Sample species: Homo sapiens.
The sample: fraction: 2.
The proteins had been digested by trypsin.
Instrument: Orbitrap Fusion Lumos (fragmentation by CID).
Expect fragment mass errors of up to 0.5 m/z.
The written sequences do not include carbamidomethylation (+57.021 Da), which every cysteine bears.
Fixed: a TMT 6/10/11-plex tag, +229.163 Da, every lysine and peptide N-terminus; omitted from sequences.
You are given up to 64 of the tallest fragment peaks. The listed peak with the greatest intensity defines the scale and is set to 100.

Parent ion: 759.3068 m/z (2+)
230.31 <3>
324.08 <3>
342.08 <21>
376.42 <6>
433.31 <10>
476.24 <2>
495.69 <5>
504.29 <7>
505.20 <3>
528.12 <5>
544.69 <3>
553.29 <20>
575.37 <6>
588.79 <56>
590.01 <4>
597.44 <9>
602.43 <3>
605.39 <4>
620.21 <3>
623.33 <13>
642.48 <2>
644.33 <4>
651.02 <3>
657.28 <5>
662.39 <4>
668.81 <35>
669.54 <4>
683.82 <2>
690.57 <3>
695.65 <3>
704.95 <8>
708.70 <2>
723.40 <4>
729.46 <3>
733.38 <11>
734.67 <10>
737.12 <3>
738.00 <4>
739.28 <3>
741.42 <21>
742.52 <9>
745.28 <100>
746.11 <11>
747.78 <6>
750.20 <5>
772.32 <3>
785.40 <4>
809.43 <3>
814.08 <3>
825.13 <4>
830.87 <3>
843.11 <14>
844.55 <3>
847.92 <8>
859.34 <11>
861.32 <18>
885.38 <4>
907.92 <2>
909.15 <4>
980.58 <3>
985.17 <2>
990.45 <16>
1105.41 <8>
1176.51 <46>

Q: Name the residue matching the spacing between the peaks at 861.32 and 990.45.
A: Subtraction gives 129.13, which matches the residue mass of glutamate (E) (129.04).

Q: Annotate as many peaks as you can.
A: y2-H2O (324.08), y2 (342.08), b2 (505.20), y4 (528.12), b3 (620.21), y5 (657.28), b4 (733.38), y6 (785.40), b5 (861.32), b6 (990.45), b7 (1105.41), b8 (1176.51)

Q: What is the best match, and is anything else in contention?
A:
1) DCDLQEDACY, 99%